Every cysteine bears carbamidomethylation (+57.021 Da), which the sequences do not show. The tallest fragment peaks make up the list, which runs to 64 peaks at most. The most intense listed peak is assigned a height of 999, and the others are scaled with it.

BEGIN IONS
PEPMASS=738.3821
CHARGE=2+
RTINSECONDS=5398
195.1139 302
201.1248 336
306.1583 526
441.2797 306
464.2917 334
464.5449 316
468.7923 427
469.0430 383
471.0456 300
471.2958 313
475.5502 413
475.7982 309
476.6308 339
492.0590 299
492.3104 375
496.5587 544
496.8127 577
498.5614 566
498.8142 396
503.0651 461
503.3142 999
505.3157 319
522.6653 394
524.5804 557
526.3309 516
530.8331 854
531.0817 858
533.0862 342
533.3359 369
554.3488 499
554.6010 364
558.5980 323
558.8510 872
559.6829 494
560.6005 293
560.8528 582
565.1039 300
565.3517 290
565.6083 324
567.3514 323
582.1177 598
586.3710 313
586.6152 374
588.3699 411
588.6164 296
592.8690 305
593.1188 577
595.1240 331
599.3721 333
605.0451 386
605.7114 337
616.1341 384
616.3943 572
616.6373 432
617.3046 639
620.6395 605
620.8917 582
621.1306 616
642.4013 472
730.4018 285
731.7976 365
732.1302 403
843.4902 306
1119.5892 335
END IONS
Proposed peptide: DLQFELIPVDMR
Conf.: fairly high
Calculated mass: 1474.7490 Da | Error: +0.4 ppm | Matched intensity: 9% | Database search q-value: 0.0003 | Observed mass: 1474.750 Da
Assigned peaks: 201.1248 (a2), 306.1583 (y2), 617.3046 (y5), 730.4018 (y6), 843.4902 (y7), 1119.5892 (y9)

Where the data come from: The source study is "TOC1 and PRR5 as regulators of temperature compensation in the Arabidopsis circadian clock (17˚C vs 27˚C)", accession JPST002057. Sample: Arabidopsis thaliana. The protease used was trypsin. Instrument used: Orbitrap Exploris 480. Fragmentation used: HCD.